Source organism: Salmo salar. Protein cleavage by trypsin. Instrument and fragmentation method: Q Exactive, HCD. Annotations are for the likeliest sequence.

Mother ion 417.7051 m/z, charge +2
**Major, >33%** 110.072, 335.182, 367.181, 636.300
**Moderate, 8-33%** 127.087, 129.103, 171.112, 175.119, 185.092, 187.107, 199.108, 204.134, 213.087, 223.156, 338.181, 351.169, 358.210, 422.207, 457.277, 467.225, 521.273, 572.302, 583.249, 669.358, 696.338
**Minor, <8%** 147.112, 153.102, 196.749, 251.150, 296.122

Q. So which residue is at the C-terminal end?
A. Lysine (K)

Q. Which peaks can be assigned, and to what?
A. 129.103 (y1-H2O) | 147.112 (y1) | 171.112 (a2) | 185.092 (internal-PD-CO) | 187.107 (y2-NH3) | 199.108 (b2) | 204.134 (y2) | 213.087 (internal-PD) | 296.122 (b3-H2O) | 335.182 (y7-CH4SO(2+)) | 351.169 (y3) | 358.210 (y4-CH4SO) | 367.181 (y7(2+)) | 422.207 (y4) | 457.277 (y5-CH4SO) | 521.273 (y5) | 572.302 (y6-CH4SO) | 636.300 (y6) | 669.358 (y7-CH4SO)

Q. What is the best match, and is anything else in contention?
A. TPDVAM[Oxidation]GK
Confidence: 99%

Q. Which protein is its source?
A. Albumin 1 (alb1, P21848), residues 342 to 349 (other genes whose proteins hold it: 1).

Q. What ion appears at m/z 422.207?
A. Peak m/z 422.207 -> y4: the last 4 residues (AMGK), charge 1+.

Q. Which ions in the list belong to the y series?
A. y1, y2, y3, y4, y5, y6 and y7.